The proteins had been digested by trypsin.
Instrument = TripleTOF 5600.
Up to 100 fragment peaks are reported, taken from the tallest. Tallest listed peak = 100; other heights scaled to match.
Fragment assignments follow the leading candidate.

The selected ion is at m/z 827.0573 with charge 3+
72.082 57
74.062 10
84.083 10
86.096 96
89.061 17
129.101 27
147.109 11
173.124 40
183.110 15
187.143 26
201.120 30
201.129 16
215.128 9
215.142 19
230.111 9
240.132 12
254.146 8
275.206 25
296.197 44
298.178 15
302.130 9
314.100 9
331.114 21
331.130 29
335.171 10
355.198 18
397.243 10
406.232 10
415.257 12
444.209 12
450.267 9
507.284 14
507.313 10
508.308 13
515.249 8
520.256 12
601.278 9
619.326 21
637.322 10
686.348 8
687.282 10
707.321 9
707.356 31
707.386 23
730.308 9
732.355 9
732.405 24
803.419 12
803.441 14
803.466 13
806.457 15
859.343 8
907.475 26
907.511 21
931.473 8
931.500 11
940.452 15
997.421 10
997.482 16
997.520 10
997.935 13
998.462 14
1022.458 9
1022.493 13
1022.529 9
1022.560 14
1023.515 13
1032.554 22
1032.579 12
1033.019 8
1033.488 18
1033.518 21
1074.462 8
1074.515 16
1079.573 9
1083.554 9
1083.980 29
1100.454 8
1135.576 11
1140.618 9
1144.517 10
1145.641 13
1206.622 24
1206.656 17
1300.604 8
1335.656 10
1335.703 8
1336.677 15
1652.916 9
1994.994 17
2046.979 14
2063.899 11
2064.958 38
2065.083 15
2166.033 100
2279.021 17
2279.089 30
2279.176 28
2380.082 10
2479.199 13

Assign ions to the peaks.
m/z 147.109: y1
m/z 74.062: y1(2+)
m/z 275.206: y2
m/z 406.232: y3
m/z 507.284: y4
m/z 254.146: y4(2+)
m/z 707.386: y6
m/z 806.457: y7
m/z 907.475: y8
m/z 1022.529: y9
m/z 1135.576: y10
m/z 1206.656: y11
m/z 1335.703: y12
m/z 732.405: y13(2+)
m/z 940.452: y17(2+)
m/z 997.482: y18(2+)
m/z 2064.958: y19
m/z 1033.019: y19(2+)
m/z 2166.033: y20
m/z 1083.554: y20(2+)
m/z 2279.089: y21
m/z 2380.082: y22
m/z 201.120: b2
m/z 415.257: b4
m/z 1144.517: b11
m/z 637.322: b12(2+)
m/z 129.101: y1-H2O
m/z 619.326: y5-NH3
m/z 931.473: y17-H2O(2+)
m/z 2046.979: y19-H2O
m/z 1074.515: y20-H2O(2+)
m/z 183.110: b2-H2O
m/z 296.197: b3-H2O
m/z 397.243: b4-H2O
m/z 998.462: b10-H2O
m/z 173.124: a2
m/z 2479.199: parent
m/z 187.143: internal TI-CO
m/z 215.142: internal TI
m/z 302.130: internal AET
m/z 72.082: imm(V)
m/z 84.083: imm(K-NH3)
m/z 86.096: imm(L/I)

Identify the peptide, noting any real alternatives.
VTITANGDDEKEALDTVAETMKK, high

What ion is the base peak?
At m/z 2166.033 the ion is y20, which denotes the last 20 residues (TANGDDEKEALDTVAETMKK), charge 1+.

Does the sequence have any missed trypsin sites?
The peptide has 2, after K11 and K22.

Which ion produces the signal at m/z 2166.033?
m/z 2166.033, ion y20, the last 20 residues (TANGDDEKEALDTVAETMKK), charge 1+.

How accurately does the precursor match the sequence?
Referenced to the computed m/z of 827.0793, the error is -26.6 ppm.